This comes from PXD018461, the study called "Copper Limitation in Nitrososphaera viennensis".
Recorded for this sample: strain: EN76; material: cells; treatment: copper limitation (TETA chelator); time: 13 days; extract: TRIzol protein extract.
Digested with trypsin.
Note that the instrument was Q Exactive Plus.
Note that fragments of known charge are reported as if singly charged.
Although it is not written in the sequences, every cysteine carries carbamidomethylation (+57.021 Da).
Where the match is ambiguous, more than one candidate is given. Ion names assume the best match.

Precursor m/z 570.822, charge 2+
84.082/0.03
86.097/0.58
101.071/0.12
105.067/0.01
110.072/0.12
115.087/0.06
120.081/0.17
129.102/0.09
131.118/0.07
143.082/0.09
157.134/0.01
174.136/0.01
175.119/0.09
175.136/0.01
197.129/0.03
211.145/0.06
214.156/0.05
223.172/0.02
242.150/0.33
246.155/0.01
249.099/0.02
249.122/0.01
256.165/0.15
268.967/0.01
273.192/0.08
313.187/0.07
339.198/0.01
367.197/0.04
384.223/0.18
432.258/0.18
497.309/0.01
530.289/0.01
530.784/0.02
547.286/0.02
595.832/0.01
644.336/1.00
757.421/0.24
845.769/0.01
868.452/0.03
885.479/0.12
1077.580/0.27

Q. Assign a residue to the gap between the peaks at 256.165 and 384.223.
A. They sit 128.058 apart, and that matches glutamine (Q) (residue mass 128.059).

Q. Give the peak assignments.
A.
m/z 175.12: y1+ +R
m/z 246.16: y2+ +A
m/z 432.26: y4+ +SV
m/z 547.29: y5+ +D
m/z 644.34: y6+ +P
m/z 757.42: y7+ +I
m/z 885.48: y8+ +Q
m/z 143.08: b2+ +AA
m/z 256.17: b3+ +L
m/z 384.22: b4+ +Q
m/z 497.31: b5+ +I
m/z 868.45: y8-NH3+
m/z 367.20: b4-NH3+
m/z 115.09: a2+
m/z 211.15: int. IP
m/z 214.16: int. LQ-CO
m/z 242.15: int. LQ
m/z 313.19: int. ALQ
m/z 86.10: L/I immonium
m/z 101.07: Q immonium

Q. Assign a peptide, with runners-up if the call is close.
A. AALQIPDSVAR
ID confidence: 99%

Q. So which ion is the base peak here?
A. m/z 644.336 is labelled y6+, which refers to the last 6 residues (PDSVAR), charge 1+.